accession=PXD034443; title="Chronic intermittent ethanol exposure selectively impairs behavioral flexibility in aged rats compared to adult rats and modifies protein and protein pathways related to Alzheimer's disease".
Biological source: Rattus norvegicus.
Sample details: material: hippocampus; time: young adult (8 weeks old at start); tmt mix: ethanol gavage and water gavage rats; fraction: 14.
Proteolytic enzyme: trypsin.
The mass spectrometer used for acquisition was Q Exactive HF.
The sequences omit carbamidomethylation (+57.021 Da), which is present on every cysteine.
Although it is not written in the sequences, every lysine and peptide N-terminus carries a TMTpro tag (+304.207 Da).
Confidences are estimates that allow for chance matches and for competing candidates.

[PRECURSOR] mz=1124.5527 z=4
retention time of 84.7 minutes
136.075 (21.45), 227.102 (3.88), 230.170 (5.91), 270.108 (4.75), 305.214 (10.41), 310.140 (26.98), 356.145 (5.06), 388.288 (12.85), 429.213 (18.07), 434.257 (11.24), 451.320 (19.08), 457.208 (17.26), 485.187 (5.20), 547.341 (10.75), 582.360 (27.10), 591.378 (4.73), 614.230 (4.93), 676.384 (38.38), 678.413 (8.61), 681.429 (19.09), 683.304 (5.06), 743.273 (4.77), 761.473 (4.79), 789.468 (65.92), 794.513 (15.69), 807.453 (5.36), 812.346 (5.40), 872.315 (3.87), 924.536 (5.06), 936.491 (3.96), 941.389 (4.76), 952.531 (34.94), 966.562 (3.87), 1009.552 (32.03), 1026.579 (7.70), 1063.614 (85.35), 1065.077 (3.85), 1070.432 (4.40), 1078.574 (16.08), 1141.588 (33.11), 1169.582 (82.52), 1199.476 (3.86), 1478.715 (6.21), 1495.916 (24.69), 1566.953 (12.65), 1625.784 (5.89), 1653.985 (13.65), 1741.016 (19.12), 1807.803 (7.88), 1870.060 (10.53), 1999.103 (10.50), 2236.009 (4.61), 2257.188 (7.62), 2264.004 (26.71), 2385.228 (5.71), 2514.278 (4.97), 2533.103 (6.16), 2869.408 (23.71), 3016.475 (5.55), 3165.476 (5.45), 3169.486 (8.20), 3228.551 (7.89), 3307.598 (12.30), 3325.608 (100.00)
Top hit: EIELYGCPPDFPEEEEEEEESSAKPGDIVMK, 0.99
Bond coverage: 22 of 30; Precursor neutral mass: 4494.182 Da; Residues whose order the peaks leave open: P8-D10, P12-E16, G26-D27
Annotation:
  136.08 Y immonium
  227.10 internal-PE
  270.11 internal-PGD
  305.21 cleaved tag
  310.14 internal-PPD
  356.15 internal-PEE
  434.26 b1
  451.32 y1
  457.21 internal-PPDF
  485.19 internal-PEEE
  547.34 b2
  582.36 y2
  591.38 internal-SAK
  614.23 internal-PEEEE
  676.38 b3
  678.41 internal-SSAK
  681.43 y3
  683.30 internal-PPDFPE
  743.27 internal-PEEEEE
  761.47 a4
  789.47 b4
  794.51 y4
  924.54 a5
  952.53 b5
  966.56 y6
  1009.55 b6
  1063.61 y7
  1141.59 a7
  1169.58 b7
  1478.72 b10
  1495.92 y8
  1566.95 y9
  1625.78 b11
  1653.99 y10
  1741.02 y11
  1870.06 y12
  1999.10 y13
  2257.19 y15